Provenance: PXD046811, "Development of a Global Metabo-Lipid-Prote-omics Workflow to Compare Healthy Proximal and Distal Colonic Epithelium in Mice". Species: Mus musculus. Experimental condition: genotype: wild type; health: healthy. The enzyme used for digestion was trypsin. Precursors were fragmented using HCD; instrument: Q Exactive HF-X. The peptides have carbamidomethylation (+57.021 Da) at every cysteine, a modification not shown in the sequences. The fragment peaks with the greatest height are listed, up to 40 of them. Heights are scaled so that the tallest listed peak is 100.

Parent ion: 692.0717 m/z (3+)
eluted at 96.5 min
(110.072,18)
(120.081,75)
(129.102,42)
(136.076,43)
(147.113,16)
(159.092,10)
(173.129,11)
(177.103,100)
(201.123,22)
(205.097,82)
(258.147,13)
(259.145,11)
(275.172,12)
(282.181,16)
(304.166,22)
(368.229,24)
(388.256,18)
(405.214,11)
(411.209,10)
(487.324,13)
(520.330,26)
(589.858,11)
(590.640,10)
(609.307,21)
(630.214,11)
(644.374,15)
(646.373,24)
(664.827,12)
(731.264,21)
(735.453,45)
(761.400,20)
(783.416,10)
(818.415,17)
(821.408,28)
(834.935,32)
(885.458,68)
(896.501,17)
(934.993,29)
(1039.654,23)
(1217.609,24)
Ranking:
1. AGVHTFLGIPFAKPPVGPLR (prob. 60%)
Marked peaks:
- 110.072: imm. H
- 120.081: imm. F
- 368.229: y7²⁺
- 589.858: y11²⁺
- 735.453: y7
- 783.416: b8
- 896.501: b9